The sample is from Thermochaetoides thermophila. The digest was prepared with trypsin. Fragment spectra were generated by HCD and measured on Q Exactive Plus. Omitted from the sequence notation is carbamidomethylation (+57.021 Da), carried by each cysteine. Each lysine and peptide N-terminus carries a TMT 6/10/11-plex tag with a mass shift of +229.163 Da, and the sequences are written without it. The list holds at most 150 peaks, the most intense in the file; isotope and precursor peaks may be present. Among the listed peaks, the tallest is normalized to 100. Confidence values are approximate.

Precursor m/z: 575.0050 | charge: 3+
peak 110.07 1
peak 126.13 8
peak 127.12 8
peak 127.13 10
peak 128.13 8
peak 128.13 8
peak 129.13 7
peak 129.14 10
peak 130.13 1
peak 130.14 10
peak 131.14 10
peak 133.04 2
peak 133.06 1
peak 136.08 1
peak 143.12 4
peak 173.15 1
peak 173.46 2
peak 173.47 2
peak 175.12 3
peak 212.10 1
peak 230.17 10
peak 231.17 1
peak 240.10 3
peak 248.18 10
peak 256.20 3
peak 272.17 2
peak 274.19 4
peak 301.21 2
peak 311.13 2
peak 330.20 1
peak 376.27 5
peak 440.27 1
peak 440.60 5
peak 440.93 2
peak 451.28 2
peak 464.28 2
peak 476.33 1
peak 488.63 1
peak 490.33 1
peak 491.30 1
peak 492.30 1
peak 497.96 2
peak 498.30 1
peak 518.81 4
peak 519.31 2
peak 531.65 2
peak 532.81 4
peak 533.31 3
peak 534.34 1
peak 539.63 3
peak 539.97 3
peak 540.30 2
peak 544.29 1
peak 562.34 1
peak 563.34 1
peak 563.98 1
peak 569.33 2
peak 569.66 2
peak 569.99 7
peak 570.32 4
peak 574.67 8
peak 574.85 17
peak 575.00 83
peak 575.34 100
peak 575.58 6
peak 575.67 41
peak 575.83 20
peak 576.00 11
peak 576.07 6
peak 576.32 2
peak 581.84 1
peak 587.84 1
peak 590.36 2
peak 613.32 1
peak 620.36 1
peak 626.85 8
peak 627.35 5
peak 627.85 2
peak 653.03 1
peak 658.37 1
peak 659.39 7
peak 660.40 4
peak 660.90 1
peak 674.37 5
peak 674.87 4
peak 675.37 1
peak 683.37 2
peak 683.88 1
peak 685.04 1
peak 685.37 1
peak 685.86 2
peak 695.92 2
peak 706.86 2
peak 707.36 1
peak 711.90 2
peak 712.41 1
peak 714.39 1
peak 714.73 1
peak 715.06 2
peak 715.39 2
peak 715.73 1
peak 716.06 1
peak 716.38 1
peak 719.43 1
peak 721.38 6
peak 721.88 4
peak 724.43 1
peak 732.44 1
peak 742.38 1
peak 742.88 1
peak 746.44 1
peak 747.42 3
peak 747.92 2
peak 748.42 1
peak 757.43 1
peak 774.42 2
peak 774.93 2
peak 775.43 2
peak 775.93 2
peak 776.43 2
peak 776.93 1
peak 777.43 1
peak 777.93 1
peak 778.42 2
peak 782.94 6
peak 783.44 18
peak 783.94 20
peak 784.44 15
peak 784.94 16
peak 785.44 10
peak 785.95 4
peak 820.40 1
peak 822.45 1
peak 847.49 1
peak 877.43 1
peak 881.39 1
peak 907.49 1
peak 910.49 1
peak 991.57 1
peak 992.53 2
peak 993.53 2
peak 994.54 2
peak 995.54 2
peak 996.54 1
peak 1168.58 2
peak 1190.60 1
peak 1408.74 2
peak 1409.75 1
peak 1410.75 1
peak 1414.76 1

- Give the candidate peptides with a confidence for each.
  ANEKYPADK
Estimated probability: 0.99

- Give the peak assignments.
  126.13 -> tag reporter, 127.12 -> tag reporter, 127.13 -> tag reporter, 128.13 -> tag reporter, 128.13 -> tag reporter, 129.13 -> tag reporter, 129.14 -> tag reporter, 130.13 -> tag reporter, 130.14 -> tag reporter, 131.14 -> tag reporter, 136.08 -> immonium Y, 230.17 -> cleaved tag, 231.17 -> cleaved tag iso1, 301.21 -> b1, 330.20 -> y4++, 376.27 -> y1, 451.28 -> b4++, 491.30 -> y2, 532.81 -> b5++, 533.31 -> b5++ iso1, 544.29 -> b3, 562.34 -> y3, 569.33 -> prec-NH3+++, 575.00 -> prec+++, 575.34 -> prec+++ iso1, 575.67 -> prec+++ iso2, 576.00 -> prec+++ iso3, 590.36 -> y6++, 659.39 -> y4, 660.40 -> y4 iso1, 674.37 -> b8++, 674.87 -> b8++ iso1, 675.37 -> b8++ iso2, 711.90 -> y8++, 712.41 -> y8++ iso1, 822.45 -> y5
Apparently also in the isolation window: YVAGVQQR/2 at m/z 575.33, with 175.12 -> y1, 492.30 -> b2, 563.34 -> b3, 620.36 -> b4, 719.43 -> b5, 757.43 -> y7, 847.49 -> b6